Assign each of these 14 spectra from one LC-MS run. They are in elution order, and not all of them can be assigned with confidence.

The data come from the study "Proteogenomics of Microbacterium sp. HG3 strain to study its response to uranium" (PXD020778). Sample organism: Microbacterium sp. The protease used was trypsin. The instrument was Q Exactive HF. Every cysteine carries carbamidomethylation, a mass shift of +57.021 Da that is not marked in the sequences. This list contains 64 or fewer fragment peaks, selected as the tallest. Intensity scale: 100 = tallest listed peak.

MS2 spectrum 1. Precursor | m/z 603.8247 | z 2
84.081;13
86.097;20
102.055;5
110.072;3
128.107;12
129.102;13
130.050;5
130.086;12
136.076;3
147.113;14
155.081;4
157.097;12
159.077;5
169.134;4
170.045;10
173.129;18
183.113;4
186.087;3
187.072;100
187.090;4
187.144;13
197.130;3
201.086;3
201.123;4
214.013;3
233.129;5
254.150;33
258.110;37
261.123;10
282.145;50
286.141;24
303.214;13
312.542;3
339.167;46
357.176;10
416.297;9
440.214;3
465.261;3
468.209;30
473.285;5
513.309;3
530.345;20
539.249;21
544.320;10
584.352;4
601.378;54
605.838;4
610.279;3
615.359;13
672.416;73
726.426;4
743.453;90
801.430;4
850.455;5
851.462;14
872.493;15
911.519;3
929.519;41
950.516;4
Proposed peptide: AN[+0.9840]AVLDVFQTK
Est. probability: 25%
Also possible: another sequence or form (75%)
Precursor neutral mass: 1205.635 Da
Peak annotations:
84.081	K-NH3 immonium
86.097	L/I immonium
129.102	y1-H2O+
130.086	y1-NH3+
147.113	y1+
159.077	a2+
170.045	b2-NH3+
187.072	b2+
258.110	b3+
286.141	int(N[+0.9840]AV)
339.167	b4-H2O+
357.176	b4+

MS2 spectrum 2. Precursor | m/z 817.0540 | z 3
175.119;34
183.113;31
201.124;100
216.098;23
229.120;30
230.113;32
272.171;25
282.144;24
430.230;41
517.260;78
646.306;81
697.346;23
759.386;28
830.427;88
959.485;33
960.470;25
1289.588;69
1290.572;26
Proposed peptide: EVASTNITQSQSDQEALESGPEK with an M+1 precursor
Est. probability: 90%
Modified residues: none | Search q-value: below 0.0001 | Precursor neutral mass: 2448.140 Da (M+1 peak)
Peak annotations:
201.124	a2+
216.098	int(TN)
229.120	b2+
230.113	int(TQ)
282.144	b3-H2O+
430.230	y4+
517.260	y5+
646.306	y6+
697.346	b7-H2O+
759.386	y7+
830.427	y8+
959.485	y9+
1289.588	y12+

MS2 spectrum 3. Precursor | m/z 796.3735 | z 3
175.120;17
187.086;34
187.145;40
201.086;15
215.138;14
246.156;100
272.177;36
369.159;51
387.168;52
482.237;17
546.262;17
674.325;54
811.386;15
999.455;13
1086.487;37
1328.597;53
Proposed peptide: EAWLAASETVGNASSTHGAGQDAR with an M+1 precursor
Est. probability: 90%
Modified residues: none | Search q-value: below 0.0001 | Precursor neutral mass: 2386.099 Da (M+1 peak)
Peak annotations:
175.120	y1+
201.086	b2+
246.156	y2+
369.159	b3-H2O+
387.168	b3+
482.237	b4-H2O+
546.262	y5+
674.325	y7+
811.386	y8+
999.455	y10+
1086.487	y11+
1328.597	y14+

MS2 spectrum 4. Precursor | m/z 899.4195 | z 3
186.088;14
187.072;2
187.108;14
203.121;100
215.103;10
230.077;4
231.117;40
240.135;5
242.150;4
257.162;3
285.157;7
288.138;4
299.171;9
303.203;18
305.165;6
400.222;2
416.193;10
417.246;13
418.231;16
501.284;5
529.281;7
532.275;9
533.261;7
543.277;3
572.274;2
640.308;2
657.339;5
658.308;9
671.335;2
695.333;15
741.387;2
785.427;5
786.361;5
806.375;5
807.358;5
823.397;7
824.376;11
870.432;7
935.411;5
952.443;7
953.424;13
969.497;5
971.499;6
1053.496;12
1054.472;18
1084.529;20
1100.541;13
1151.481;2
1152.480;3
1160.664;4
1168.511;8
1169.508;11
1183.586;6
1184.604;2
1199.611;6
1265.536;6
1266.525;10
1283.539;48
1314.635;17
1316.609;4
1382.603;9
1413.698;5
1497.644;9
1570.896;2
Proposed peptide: MVGQLQKGEEVDVNDTEQ[+0.9840]YDNGVK
Est. probability: 70%
Also possible: MVGQLQKGEEVDVNDTEQYDN[+0.9840]GVK (20%)
The site of the modification is ambiguous.
Precursor neutral mass: 2695.237 Da
Peak annotations (top candidate):
186.088	int(GQ)
187.072	int(GE)
187.108	int(VD-CO)
203.121	a2+
215.103	int(VD)
230.077	int(ND)
231.117	b2+
242.150	int(QL)
257.162	int(QK)
285.157	int(VGQ)
288.138	b3+
299.171	int(GQL)
303.203	y3+
400.222	y4-NH3+
416.193	b4+
417.246	y4+
501.284	a5+
529.281	b5+
532.275	y5+
640.308	b6-NH3+
657.339	b6+
695.333	y6+
785.427	b7+
806.375	y7-H2O+
807.358	y7-NH3+
824.376	y7+
935.411	y8-H2O+
953.424	y8+
971.499	b9+
1054.472	y9+
1100.541	b10+
1151.481	y10-H2O+
1152.480	y10-NH3+
1169.508	y10+
1199.611	b11+
1265.536	y11-H2O+
1266.525	y11-NH3+
1283.539	y11+
1314.635	b12+
1382.603	y12+
1413.698	b13+
1497.644	y13+

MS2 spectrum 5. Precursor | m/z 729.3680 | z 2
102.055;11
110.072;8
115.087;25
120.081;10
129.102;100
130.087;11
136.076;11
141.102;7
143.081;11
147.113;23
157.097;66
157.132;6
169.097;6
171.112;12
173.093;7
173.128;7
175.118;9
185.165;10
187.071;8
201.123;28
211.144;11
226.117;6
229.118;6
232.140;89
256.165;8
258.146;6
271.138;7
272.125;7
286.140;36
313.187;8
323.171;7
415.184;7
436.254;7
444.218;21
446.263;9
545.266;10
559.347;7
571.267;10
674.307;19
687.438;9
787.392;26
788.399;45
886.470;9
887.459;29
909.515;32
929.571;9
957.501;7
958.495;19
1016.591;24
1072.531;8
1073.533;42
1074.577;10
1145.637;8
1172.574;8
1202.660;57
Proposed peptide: GVEVDAVLETPDGR with an M+1 precursor
Est. probability: 99%
Modified residues: none | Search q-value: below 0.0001 | Precursor neutral mass: 1456.721 Da (M+1 peak)
Peak annotations:
102.055	E immonium
129.102	a2+
157.097	b2+
171.112	int(AV)
175.118	y1+
187.071	int(DA)
201.123	int(VE-CO)
229.118	int(VE)
232.140	y2+
258.146	a3+
286.140	b3+
415.184	int(EVDA)
444.218	y4+
545.266	y5+
571.267	b6+
674.307	y6+
787.392	y7+
788.399	y7+ isotope
886.470	y8+
957.501	y9+
1072.531	y10+
1073.533	y10+ isotope

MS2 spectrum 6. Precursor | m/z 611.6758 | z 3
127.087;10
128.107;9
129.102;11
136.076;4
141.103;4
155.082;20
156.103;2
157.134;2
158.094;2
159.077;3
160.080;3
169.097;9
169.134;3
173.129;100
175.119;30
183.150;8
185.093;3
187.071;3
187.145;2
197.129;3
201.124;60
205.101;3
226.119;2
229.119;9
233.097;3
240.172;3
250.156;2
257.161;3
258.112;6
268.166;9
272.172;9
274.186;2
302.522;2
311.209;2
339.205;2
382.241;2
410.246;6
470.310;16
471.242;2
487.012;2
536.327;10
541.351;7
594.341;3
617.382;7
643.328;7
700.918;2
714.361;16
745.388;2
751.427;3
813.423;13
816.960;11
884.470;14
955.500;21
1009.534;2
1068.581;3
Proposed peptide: TVMTTLN[+0.9840]GQLRPVFVR
Est. probability: 80%
Also possible: another sequence or form (20%)
Precursor neutral mass: 1832.006 Da
Peak annotations:
158.094	y1-NH3+
169.134	int(PV-CO)
173.129	a2+
175.119	y1+
197.129	int(PV)
201.124	b2+
205.101	int(MT-CO)
229.119	int(LN[+0.9840])
233.097	int(MT)
257.161	y2-NH3+
274.186	y2+
536.327	y9++
617.382	y5+
700.918	y12++
751.427	y13++
816.960	y14++

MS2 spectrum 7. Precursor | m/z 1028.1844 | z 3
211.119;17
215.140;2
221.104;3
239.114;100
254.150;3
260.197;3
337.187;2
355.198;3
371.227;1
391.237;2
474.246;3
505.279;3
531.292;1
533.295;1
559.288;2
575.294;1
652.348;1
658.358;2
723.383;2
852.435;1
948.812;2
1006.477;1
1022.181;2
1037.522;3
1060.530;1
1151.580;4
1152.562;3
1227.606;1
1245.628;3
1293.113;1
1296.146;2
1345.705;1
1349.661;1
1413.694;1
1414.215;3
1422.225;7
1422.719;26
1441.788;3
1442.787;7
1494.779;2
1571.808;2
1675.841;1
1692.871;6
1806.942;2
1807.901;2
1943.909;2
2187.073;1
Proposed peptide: HTPGVTGFVGNAHN[+0.9840]PTPLRFEEAFNMLK
Est. probability: 70%
Also possible: HTPGVTGFVGN[+0.9840]AHNPTPLRFEEAFNMLK (20%); another sequence or form (10%)
The site of the modification is ambiguous.
Precursor neutral mass: 3081.531 Da
Peak annotations (top candidate):
211.119	a2+
221.104	b2-H2O+
239.114	b2+
254.150	int(PGV)
260.197	y2+
355.198	int(TPGV)
391.237	y3+
474.246	b5-H2O+
505.279	y4+
559.288	int(PGVTGF)
575.294	b6-H2O+
652.348	y5+
723.383	y6+
852.435	y7+
948.812	y26+++
1022.181	prec-H2O+++
1245.628	y22++
1296.146	y23++
1413.694	y26-H2O++
1414.215	y26-NH3++
1422.719	y26++
1494.779	y12+
1675.841	y14-NH3+
1692.871	y14+
1807.901	y15+
2187.073	y19+

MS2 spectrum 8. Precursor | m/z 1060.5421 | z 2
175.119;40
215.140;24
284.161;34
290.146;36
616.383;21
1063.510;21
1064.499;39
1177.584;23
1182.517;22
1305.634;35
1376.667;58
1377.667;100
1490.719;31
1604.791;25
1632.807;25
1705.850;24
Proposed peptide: STLITNIAELTTN[+0.9840]VATADDR
Est. probability: 70%
Also possible: STLITN[+0.9840]IAELTTNVATADDR (5%); another sequence or form (25%)
The site of the modification is ambiguous.
Precursor neutral mass: 2119.070 Da
Peak annotations (top candidate):
175.119	y1+
215.140	int(TL)
284.161	b3-H2O+
290.146	y2+
1064.499	y10+
1177.584	y11+
1377.667	y13+
1490.719	y14+
1604.791	y15+
1705.850	y16+

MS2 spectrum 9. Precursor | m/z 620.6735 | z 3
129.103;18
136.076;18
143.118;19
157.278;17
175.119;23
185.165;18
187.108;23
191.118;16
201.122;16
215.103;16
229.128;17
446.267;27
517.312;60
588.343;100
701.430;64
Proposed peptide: FAVEDQLGAGAVIAALSAR with an M+1 precursor
Est. probability: 90%
Modified residues: none | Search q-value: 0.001 | Precursor neutral mass: 1858.999 Da (M+1 peak)
Peak annotations:
175.119	y1+
191.118	a2+
201.122	int(LS)
229.128	y2-NH3+
446.267	y4+
517.312	y5+
588.343	y6+
701.430	y7+

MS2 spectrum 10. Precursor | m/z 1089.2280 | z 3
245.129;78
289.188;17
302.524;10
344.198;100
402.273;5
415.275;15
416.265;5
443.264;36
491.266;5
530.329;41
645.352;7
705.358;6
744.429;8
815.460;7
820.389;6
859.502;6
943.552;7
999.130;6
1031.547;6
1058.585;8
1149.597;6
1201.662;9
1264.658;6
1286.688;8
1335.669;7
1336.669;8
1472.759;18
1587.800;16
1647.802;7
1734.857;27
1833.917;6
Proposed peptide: AFANEKIEFVWNSEVAEVLGGDSVTGVQLR with an M+1 precursor
Est. probability: 60%
Also possible: another sequence or form (40%)
Precursor neutral mass: 3264.662 Da (M+1 peak)
Peak annotations:
416.265	y3+
859.502	y8+
1031.547	y10+
1149.597	b10+
1201.662	y12+
1335.669	b11+
1336.669	b11+ isotope
1647.802	b14-H2O+

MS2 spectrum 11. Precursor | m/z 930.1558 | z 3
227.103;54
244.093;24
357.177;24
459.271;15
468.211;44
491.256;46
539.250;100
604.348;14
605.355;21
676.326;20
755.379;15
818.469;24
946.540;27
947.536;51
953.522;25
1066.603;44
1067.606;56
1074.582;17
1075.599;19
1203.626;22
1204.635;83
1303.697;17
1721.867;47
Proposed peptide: GRIQDGQVVIPELDGFDELFVGINR with an M+2 precursor
Est. probability: 60%
Also possible: another sequence or form (40%)
Precursor neutral mass: 2787.446 Da (M+2 peak)
Peak annotations:
459.271	y4+
755.379	b7+
947.536	y8+
953.522	b9+
1066.603	b10+
1067.606	b10+ isotope

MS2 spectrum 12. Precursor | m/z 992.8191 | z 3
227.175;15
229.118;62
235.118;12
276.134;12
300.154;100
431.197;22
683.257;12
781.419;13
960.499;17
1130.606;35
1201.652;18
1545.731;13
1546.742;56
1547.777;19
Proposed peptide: DIAMVFQNYALYPHMTVAENMGFALK with an M+2 precursor
Est. probability: 50%
Also possible: DIAMVFQNYALYPHMTVAEN[+0.9840]MGFALK with an M+1 precursor (10%); another sequence or form (40%)
A deamidated peptide is hard to tell from a heavier isotope of the unmodified one.
Precursor neutral mass: 2975.435 Da (M+2 peak)
Peak annotations (top candidate):
229.118	b2+
235.118	int(PH)
276.134	int(FQ)
300.154	b3+
431.197	b4+
1545.731	y14+
1546.742	y14+ isotope

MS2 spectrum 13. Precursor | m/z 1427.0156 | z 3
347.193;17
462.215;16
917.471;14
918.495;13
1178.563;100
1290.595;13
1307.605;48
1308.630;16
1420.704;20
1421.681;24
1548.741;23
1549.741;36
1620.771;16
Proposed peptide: LSSSFISQEQAEKNHAFELDGVSFDQAHAAVRDAWNDR with an M+3 precursor
Est. probability: 55%
Also possible: another sequence or form (45%)
Precursor neutral mass: 4278.025 Da (M+3 peak)
Peak annotations:
1178.563	b11+
1290.595	b12-NH3+
1307.605	b12+
1549.741	b14+

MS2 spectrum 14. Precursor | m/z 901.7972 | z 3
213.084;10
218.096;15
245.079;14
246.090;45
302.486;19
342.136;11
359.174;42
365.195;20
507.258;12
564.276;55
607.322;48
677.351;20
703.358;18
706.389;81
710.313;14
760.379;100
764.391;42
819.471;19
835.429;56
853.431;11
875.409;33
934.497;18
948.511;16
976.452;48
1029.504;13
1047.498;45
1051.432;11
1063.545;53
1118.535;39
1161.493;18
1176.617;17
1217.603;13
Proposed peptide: IAADPQVSALMWGAEDLVASLGGTSSR with an M+1 precursor
Est. probability: 90%
Modified residues: none | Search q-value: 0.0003 | Precursor neutral mass: 2702.370 Da (M+1 peak)
Peak annotations:
507.258	y5+
564.276	y6+
677.351	y7+
764.391	y8+
835.429	y9+
853.431	b9+
934.497	y10+
948.511	b10-H2O+